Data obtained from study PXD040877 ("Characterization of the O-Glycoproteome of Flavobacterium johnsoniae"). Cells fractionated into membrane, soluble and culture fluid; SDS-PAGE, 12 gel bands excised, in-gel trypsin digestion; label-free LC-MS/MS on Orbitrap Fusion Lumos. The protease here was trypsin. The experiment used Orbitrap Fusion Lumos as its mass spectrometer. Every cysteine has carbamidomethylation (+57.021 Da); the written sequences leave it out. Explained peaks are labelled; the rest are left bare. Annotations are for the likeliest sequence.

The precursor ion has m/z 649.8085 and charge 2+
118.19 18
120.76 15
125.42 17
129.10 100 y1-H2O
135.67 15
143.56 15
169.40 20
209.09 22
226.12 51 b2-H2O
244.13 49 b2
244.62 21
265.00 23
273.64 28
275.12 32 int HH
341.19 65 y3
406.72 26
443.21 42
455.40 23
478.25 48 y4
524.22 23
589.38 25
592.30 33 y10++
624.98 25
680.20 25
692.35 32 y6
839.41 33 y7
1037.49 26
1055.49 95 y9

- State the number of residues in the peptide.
  Residue count: 11.

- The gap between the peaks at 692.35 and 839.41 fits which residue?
  Observed 147.06, residue mass 147.07, matched to phenylalanine (F).

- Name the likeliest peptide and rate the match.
  DKSEFVDHHGK, probability 99%

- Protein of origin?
  DUF4870 domain-containing protein (Fjoh_0194, A5FNJ4), residues 48 to 58.

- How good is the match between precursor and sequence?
  The error is -2.1 ppm, given a calculated m/z of 649.8098.

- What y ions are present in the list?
  y3, y4, y6, y7, y9 and y10.

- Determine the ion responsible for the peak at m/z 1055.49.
  The annotation at m/z 1055.49 is y9, which stands for the last 9 residues (SEFVDHHGK), charge 1+.